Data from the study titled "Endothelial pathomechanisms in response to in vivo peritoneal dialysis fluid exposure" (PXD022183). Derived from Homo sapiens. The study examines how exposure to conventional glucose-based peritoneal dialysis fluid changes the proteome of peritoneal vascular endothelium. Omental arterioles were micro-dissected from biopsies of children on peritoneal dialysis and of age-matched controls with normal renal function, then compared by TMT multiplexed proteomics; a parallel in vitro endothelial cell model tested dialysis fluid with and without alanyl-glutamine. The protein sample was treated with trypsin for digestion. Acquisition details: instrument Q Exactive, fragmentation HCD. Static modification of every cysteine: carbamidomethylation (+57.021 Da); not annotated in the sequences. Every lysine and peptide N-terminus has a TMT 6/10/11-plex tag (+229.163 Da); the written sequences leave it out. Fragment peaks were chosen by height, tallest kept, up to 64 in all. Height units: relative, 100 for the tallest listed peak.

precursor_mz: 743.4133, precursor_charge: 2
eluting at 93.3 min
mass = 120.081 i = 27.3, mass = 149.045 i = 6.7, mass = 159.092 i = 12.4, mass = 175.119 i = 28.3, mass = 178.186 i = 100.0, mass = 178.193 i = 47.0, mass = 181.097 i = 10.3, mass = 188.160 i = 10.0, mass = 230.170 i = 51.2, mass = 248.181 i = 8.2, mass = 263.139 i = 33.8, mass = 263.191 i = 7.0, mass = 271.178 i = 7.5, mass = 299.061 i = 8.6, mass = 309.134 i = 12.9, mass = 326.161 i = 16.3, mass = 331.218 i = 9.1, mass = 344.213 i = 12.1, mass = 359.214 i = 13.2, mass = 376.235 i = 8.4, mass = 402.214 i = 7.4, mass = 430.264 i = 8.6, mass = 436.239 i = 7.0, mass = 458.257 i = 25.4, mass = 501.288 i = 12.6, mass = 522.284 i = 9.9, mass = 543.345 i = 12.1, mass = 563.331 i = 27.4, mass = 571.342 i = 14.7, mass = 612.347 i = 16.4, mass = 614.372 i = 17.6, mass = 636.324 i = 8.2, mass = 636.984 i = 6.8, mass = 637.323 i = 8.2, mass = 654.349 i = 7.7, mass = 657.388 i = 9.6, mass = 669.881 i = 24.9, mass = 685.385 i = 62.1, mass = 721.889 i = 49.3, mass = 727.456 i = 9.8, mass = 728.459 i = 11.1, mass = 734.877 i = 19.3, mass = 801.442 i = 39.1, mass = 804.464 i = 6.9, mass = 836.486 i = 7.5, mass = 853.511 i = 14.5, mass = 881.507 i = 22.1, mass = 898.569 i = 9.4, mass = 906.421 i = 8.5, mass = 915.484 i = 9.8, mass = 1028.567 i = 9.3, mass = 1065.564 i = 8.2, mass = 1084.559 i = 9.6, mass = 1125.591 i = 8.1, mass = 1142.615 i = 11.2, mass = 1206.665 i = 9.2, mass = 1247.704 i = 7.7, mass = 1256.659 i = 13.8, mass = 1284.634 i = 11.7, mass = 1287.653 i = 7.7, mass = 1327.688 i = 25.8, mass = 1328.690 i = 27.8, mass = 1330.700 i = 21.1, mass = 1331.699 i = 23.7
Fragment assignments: {"120.081": "immonium F", "159.092": "immonium W", "230.170": "whole tag", "263.139": "y2+", "344.213": "b1+", "402.214": "y3-NH3+", "430.264": "a2+", "458.257": "b2+", "543.345": "a3+", "571.342": "b3+", "612.347": "b8++", "657.388": "a4+", "685.385": "b4+", "801.442": "y6+", "853.511": "a6+", "881.507": "b6+", "915.484": "y7+", "1028.567": "y8+", "1125.591": "y9-NH3+", "1142.615": "y9+", "1206.665": "b8-NH3+"}
Top hit: NNLNPVWRPF, confident
Modified residues: only the fixed ones; Precursor error: +2.0 ppm; Explained intensity: 37%; Bond coverage: 6 of 9; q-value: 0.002; Measured neutral mass: 1484.812 Da; Specificity: one end was not made by the enzyme; Residues the ladder does not order: P5-V6, W7-R8, P9-F10